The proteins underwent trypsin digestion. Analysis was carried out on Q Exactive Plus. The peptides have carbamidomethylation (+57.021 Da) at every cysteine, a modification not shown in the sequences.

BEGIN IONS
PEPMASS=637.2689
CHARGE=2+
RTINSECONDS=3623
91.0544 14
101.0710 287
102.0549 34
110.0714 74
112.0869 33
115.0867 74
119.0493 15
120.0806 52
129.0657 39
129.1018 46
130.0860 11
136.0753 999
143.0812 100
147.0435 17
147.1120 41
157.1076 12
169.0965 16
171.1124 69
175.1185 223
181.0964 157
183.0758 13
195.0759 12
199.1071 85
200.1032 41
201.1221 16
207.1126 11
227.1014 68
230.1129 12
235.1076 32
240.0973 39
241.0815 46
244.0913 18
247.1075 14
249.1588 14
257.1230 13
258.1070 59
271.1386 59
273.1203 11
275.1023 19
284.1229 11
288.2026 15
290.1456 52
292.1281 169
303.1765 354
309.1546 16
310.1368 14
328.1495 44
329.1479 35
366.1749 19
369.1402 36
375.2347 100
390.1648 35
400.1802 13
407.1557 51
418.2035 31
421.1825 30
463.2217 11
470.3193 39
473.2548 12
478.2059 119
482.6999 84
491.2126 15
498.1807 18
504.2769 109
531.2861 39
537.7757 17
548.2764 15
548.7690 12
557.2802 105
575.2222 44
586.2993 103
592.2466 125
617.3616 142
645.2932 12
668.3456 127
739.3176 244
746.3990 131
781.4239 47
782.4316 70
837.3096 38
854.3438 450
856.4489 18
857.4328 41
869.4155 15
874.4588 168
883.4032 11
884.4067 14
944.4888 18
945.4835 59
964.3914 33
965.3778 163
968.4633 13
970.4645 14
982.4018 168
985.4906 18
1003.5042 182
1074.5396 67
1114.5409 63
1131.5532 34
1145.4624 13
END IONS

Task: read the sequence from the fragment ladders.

Precursor (2+) at m/z 637.2689: neutral mass 1272.523 Da.

y-ion ladder, read starting at the C-terminus, from H2O plus a proton (19.018):
y1 175.1185: +156.1007 = R
y2 290.1456: +115.0271 = D
y3 421.1825: +131.0369 = M
y4 478.2059: +57.0234 = G
y5 592.2466: +114.0407 = N
y6 739.3176: +147.0710 = F
y7 854.3438: +115.0262 = D
y8 982.4018: +128.0580 = Q
y9 1145.4624: +163.0606 = Y
Taking the last y ion from MH+ leaves 128.07 = a gap that could be Q, or A + G

In the b series, reading runs from the N-terminus and begins at a proton (1.007):
b 129.0657: +128.0584 = a gap that could be Q, or A + G
b 292.1281: +163.0624 = Y

These steps get as far as [128.0584]YQDFNGMDR, leaving the gaps open.

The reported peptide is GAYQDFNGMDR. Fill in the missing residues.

GA accounts for the 128.0584 gap (calc. 128.059).
Whole peptide: calculated 1272.519 Da, measured 1272.523.

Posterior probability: 99%
Annotation:
- y1, 175.1185
- y2, 290.1456
- y3, 421.1825
- y4, 478.2059
- y5, 592.2466
- y6, 739.3176
- y7, 854.3438
- y8, 982.4018
- y9, 1145.4624
- b2, 129.0657
- b3, 292.1281
- y1-H2O, 157.1076
- y2-NH3, 273.1203
- y5-NH3, 575.2222
- y7-NH3, 837.3096
- y8-H2O, 964.3914
- y8-NH3, 965.3778
- y8-H2O^2+, 482.6999
- a2, 101.0710
- int AY-CO, 207.1126
- int AY, 235.1076
- int QD, 244.0913
- int YQD, 407.1557
- imm. R-NH3, 112.0869
- imm. F, 120.0806
- imm. Y, 136.0753
Probably mixed in: TPEYLHIDQR, charge 2, m/z 636.32; its peaks: b2 199.1071, y2 303.1765, b3 328.1495, y3 418.2035, b4 491.2126, y4 531.2861, y5 668.3456, y6 781.4239, y7 944.4888